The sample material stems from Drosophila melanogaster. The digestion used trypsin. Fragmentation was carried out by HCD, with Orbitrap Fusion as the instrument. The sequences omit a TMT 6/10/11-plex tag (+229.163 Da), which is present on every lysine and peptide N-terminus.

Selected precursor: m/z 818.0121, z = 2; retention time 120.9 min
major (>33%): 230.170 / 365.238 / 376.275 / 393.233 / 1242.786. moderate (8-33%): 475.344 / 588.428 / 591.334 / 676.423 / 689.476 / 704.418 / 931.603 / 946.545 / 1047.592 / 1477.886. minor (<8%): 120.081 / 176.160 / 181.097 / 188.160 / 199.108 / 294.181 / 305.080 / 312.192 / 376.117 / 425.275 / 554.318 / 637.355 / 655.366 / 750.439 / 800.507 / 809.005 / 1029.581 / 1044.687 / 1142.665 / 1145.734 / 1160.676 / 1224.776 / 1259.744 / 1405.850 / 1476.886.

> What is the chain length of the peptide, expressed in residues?
Residues: 10.

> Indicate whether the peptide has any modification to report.
Negative.

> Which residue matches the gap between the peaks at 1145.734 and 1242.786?
The residue matching the gap of 97.052 is proline (P), residue mass 97.053.

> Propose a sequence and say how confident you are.
  YPTILETLVK (99%)

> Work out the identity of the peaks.
181.097 internal PT-H2O; 199.108 internal PT; 230.170 whole tag; 294.181 internal PTI-H2O; 312.192 internal PTI; 365.238 a1; 376.275 y1; 393.233 b1; 425.275 internal PTIL; 475.344 y2; 554.318 internal PTILE; 588.428 y3; 591.334 b3; 655.366 internal PTILET; 676.423 a4; 689.476 y4; 704.418 b4; 800.507 y5-H2O; 809.005 parent-H2O^2; 931.603 y6; 946.545 b6; 1029.581 b7-H2O; 1044.687 y7; 1047.592 b7; 1142.665 b8-H2O; 1145.734 y8; 1160.676 b8; 1224.776 y9-H2O; 1242.786 y9; 1259.744 b9

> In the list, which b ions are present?
b1, b3, b4, b6, b7, b8 and b9.

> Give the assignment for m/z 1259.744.
m/z 1259.744, ion b9, the first 9 residues (YPTILETLV), charge 1+.

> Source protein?
Mitochondrial coenzyme A transporter SLC25A42 (DPCoAC, Q9VDL7), residues 305 to 314.